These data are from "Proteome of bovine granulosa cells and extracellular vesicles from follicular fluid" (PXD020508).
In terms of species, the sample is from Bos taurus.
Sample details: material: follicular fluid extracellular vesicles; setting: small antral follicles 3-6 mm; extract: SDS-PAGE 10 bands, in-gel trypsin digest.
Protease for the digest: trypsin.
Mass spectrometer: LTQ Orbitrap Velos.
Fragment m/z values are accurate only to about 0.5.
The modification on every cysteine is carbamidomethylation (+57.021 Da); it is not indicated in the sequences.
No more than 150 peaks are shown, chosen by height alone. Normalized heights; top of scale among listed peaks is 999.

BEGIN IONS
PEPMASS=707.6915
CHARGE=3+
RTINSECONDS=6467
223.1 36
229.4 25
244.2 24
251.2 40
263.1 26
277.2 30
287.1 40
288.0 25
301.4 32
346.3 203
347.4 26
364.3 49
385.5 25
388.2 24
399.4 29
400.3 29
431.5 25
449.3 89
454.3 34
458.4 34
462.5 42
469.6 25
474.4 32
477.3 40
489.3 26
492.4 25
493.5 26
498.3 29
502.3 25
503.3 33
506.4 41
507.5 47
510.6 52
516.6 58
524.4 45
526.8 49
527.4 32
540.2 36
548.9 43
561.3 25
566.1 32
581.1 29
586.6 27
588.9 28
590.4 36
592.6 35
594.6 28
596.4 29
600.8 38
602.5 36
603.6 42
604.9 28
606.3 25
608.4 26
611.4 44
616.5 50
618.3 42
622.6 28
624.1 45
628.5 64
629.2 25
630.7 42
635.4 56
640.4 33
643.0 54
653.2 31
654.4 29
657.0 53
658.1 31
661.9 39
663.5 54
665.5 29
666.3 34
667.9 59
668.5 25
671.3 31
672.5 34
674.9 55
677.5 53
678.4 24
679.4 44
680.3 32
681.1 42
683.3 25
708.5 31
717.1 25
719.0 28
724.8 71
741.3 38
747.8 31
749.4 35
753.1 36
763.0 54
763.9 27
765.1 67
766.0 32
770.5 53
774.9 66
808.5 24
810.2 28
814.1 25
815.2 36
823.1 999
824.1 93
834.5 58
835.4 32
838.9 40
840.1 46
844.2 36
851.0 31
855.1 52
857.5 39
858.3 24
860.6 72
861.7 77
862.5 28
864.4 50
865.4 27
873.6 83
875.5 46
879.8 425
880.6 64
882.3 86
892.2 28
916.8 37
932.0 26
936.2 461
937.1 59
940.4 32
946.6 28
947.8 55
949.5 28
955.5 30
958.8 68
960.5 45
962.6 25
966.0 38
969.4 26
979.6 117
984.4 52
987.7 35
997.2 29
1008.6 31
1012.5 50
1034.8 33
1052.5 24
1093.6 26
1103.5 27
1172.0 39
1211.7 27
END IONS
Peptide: YSLLPFWYTLFYQSHR - confident, 99%
Modified residues: none
Error: +0.3 ppm
Bonds covered: 4 of 15
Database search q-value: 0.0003
Protein: Neutral alpha-glucosidase AB (GANAB, F1N6Y1)
Residues: 727-742
Species: Bos taurus
Peak labels:
- 823.1: y(12)^2+
- 936.2: y(14)^2+
- 879.8: y(13)^2+
- 346.3: b(3)-H2O
- 979.6: y(15)^2+
- 449.3: a(4)
- 477.3: b(4)